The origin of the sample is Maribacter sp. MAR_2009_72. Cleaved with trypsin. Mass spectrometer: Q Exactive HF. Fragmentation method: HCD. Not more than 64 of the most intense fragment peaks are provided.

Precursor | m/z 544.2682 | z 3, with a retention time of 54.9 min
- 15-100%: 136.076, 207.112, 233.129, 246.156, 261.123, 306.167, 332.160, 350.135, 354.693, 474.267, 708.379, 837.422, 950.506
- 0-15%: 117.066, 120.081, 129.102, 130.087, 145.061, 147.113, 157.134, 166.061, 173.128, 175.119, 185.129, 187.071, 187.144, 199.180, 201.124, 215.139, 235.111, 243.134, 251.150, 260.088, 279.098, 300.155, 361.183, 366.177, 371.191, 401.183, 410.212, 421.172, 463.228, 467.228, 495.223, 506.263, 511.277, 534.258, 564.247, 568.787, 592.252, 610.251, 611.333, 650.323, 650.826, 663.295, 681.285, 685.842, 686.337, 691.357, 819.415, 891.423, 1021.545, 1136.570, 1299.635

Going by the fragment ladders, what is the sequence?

At charge 3+, a precursor m/z of 544.2682 gives a neutral mass of 1629.783 Da.

Beginning at water plus a proton (19.018), read the y ions from the C-terminus:
y1 175.119: +156.101 = R
y2 246.156: +71.037 = A
y3 361.183: +115.027 = D
y4 474.267: +113.084 = L/I
y5 611.333: +137.066 = H
y6 708.379: +97.046 = P
y7 837.422: +129.043 = E
y8 950.506: +113.084 = L/I
y9 1021.545: +71.039 = A
y10 1136.570: +115.025 = D
y11 1299.635: +163.065 = Y
Intact peptide (MH+) less the final y ion: 331.16 = a stretch of undetermined residues

b series, read from the N-terminus, starting from a proton (1.007):
b2 261.123: +260.116 = a mass that would fit L/I + M(+15.99), or P + Y
b3 332.160: +71.037 = A
b4 495.223: +163.063 = Y
b5 610.251: +115.028 = D
b6 681.285: +71.034 = A

What the steps support is <260.116>AYDALEPHLDAR; they leave the rest open. I and L are not distinguished.

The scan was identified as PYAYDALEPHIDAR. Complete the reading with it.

260.116 Da is PY, whose residues add up to 260.116.
Total: 1629.779 Da calculated, 1629.783 Da from the precursor.

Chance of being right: 0.99
Fragment ions: 175.119: y1+ | 246.156: y2+ | 361.183: y3+ | 474.267: y4+ | 611.333: y5+ | 306.167: y5++ | 708.379: y6+ | 354.693: y6++ | 837.422: y7+ | 950.506: y8+ | 1021.545: y9+ | 511.277: y9++ | 1136.570: y10+ | 568.787: y10++ | 1299.635: y11+ | 650.323: y11++ | 685.842: y12++ | 261.123: b2+ | 332.160: b3+ | 495.223: b4+ | 610.251: b5+ | 681.285: b6+ | 691.357: y6-NH3+ | 819.415: y7-H2O+ | 410.212: y7-H2O++ | 233.129: a2+ | 467.228: a4+ | 157.134: int. AL-CO | 185.129: int. AL | 187.071: int. DA | 215.139: int. LE-CO | 243.134: int. LE | 251.150: int. HI | 279.098: int. YD | 300.155: int. DAL | 350.135: int. AYD | 366.177: int. HID | 421.172: int. AYDA | 463.228: int. PHID | 136.076: immonium Y | 650.826: y11++ iso1